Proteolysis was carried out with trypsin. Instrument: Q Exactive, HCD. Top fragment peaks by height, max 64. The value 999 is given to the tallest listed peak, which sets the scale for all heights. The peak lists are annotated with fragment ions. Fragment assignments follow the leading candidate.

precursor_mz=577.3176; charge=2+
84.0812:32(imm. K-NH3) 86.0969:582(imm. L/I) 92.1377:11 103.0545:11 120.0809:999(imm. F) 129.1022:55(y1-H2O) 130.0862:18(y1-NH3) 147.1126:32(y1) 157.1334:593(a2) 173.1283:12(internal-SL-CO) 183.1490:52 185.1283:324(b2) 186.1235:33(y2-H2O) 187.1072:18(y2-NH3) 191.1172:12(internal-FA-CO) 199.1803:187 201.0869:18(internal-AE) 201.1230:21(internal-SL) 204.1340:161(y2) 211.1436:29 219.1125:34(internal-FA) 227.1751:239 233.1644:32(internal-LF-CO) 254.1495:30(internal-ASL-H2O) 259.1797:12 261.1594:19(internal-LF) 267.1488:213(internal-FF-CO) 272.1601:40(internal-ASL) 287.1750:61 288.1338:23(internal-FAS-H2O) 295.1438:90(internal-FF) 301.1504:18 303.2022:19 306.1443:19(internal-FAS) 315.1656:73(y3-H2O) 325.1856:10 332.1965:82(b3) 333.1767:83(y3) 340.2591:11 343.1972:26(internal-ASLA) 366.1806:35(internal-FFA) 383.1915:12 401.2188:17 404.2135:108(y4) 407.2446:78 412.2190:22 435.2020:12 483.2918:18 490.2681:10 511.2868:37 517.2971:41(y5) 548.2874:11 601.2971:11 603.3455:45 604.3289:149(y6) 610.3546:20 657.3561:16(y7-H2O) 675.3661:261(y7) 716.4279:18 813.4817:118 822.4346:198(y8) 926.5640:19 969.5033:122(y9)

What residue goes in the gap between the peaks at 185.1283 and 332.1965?
The step is 147.0682; phenylalanine (F) has residue mass 147.0684 and matches it.

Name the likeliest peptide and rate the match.
ALFFASLAEGK, confident, 99%
Probable co-eluting peptide: LLLPISNVVGK [z=2] - 227.1751 b2; 303.2022 y3; 340.2591 b3; 603.3455 y6; 716.4279 y7; 813.4817 y8; 926.5640 y9